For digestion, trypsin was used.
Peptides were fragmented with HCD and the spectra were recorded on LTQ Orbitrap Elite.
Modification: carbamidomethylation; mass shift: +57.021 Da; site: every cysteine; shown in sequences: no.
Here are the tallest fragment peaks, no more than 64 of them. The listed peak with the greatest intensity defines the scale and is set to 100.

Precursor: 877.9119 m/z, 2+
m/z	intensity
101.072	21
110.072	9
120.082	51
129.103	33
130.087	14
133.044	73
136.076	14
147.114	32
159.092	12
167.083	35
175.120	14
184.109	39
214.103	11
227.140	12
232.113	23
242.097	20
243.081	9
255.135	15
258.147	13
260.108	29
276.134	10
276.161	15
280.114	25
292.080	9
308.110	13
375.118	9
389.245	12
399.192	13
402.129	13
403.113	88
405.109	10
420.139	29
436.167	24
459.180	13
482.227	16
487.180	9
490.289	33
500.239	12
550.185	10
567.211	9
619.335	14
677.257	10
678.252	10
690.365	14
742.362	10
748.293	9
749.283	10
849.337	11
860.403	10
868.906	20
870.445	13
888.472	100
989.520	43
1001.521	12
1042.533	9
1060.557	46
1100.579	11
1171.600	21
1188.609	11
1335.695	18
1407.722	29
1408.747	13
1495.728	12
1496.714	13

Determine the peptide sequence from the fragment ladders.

For precursor m/z 877.9119 and charge 2+: neutral mass 1753.809 Da.

From a start of water plus a proton (19.018), the y ions read from the C-terminal end:
y1 147.114: +128.096 = K
y2 276.161: +129.047 = E
y3 389.245: +113.084 = L/I
y4 490.289: +101.044 = T
y5 619.335: +129.046 = E
y6 690.365: +71.030 = A
y8 888.472: +198.107 = a gap (could be P + T, in either order)
y9 989.520: +101.048 = T
y10 1060.557: +71.037 = A
y11 1188.609: +128.052 = Q
y12 1335.695: +147.086 = F
y13 1495.728: +160.033 = C(+57.02)
From the last y ion up to MH+: 259.09 = a gap (could be C(+57.02) + V, or M + Q, in either order)

b ladder as read from the N-terminus, with a proton (1.007) as the base:
b2 260.108: +259.101 = a gap (could be C(+57.02) + V, or M + Q, in either order)
b3 420.139: +160.031 = C(+57.02)
b4 567.211: +147.072 = F

Putting the steps together: [gap 259.101]CFQAT[gap 198.107]AETLEK. This is not a full sequence. Each L may be isoleucine.

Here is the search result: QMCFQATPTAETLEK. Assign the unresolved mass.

Gap 259.101 -> QM (259.099)
Gap 198.107 -> PT (198.100)
Whole peptide: calculated 1753.802 Da, measured 1753.809.

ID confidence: firm
What each peak is: 101.07 = a(1); 120.08 = imm(F); 129.10 = y(1)-H2O; 130.09 = y(1)-NH3; 133.04 = imm(C(cam)); 147.11 = y(1); 232.11 = a(2); 242.10 = b(2)-H2O; 243.08 = b(2)-NH3; 258.15 = y(2)-H2O; 260.11 = b(2); 276.13 = internal FQ; 276.16 = y(2); 280.11 = internal CF-CO; 292.08 = internal MC; 308.11 = internal CF; 389.25 = y(3); 399.19 = internal PTAE; 402.13 = b(3)-H2O; 403.11 = b(3)-NH3; 420.14 = b(3); 436.17 = internal CFQ; 490.29 = y(4); 500.24 = internal PTAET; 550.19 = b(4)-NH3; 567.21 = b(4); 619.34 = y(5); 677.26 = b(5)-H2O; 678.25 = b(5)-NH3; 690.37 = y(6); 748.29 = b(6)-H2O; 749.28 = b(6)-NH3; 849.34 = b(7)-H2O; 868.91 = parent-H2O++; 888.47 = y(8); 989.52 = y(9); 1042.53 = y(10)-H2O; 1060.56 = y(10); 1171.60 = y(11)-NH3; 1188.61 = y(11); 1335.70 = y(12); 1495.73 = y(13)